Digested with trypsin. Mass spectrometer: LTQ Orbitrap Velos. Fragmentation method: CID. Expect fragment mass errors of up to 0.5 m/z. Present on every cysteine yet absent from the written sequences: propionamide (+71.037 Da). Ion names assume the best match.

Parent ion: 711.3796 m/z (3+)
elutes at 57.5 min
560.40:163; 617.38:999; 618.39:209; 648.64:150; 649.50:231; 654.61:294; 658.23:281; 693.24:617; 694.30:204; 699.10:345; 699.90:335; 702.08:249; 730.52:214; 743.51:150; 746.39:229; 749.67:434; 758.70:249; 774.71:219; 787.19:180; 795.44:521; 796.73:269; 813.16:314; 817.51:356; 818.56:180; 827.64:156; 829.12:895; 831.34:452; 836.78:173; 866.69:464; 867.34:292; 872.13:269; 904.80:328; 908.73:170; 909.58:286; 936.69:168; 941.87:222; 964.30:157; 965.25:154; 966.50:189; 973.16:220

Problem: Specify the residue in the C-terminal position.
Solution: Lysine, written K.

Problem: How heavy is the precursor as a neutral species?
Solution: Take the m/z, subtract 1.00728, multiply what remains by 3, and you get 2131.117 Da.

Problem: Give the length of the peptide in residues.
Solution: Residue count: 22.

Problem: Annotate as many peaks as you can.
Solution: y(6) at 560.40; y(7) at 617.38; y(7) 13C at 618.39; b(14)++ at 702.08; y(8) at 730.52; b(15)++ at 758.70; y(16)++ at 774.71; b(16)++ at 787.19; y(9) at 817.51; y(9) 13C at 818.56; y(17)++ at 831.34; b(17)++ at 836.78; b(18)++ at 872.13; b(19)++ at 936.69; y(20)++ at 966.50

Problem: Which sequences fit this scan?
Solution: LSASIILDKGDMASLGVAEGGK (99%)

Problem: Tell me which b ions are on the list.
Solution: b14, b15, b16, b17, b18 and b19.

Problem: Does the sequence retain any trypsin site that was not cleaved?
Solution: 1, on the C-terminal side of K9.

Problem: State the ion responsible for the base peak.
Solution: At m/z 617.38 the ion is y(7), which denotes the last 7 residues (GVAEGGK), charge 1+.